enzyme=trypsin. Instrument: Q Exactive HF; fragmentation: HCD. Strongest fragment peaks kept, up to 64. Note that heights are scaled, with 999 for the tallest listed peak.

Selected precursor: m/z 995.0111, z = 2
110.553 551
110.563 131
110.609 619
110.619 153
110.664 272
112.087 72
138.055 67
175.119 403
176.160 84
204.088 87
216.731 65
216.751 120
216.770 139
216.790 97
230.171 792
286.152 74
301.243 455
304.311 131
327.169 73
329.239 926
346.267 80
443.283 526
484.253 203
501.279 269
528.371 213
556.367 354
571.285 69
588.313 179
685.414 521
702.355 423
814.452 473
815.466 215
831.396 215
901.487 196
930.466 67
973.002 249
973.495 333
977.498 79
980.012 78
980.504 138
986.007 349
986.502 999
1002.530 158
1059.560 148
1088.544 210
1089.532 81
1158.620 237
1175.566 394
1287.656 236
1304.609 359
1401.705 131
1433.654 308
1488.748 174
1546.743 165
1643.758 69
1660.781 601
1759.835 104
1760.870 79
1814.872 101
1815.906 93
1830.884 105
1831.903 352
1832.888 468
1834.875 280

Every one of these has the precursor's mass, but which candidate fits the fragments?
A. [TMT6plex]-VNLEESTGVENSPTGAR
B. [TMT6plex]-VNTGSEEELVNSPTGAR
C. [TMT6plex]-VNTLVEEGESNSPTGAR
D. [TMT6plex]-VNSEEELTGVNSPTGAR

A, that is, [TMT6plex]-VNLEESTGVENSPTGAR. Matching the b and y ions to the spectrum gives 24 for A, 12 for B, 12 for C and 12 for D.

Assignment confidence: very high
Assignments: immonium R-17 at 112.087; y1 at 175.119; cleaved tag at 230.171; y3-17 at 286.152; a1 at 301.243; internal-PTGA at 327.169; b1 at 329.239; b2 at 443.283; y5-17 at 484.253; y5 at 501.279; a3 at 528.371; b3 at 556.367; y6-17 at 571.285; y6 at 588.313; b4 at 685.414; y7 at 702.355; b5 at 814.452; y8 at 831.396; b6 at 901.487; y9 at 930.466; prec-18^2 at 986.007; prec-17^2 at 986.502; b7 at 1002.530; b8 at 1059.560; y11 at 1088.544; b9 at 1158.620; y12 at 1175.566; b10 at 1287.656; y13 at 1304.609; b11 at 1401.705; y14 at 1433.654; b12 at 1488.748; y15 at 1546.743; y16-17 at 1643.758; y16 at 1660.781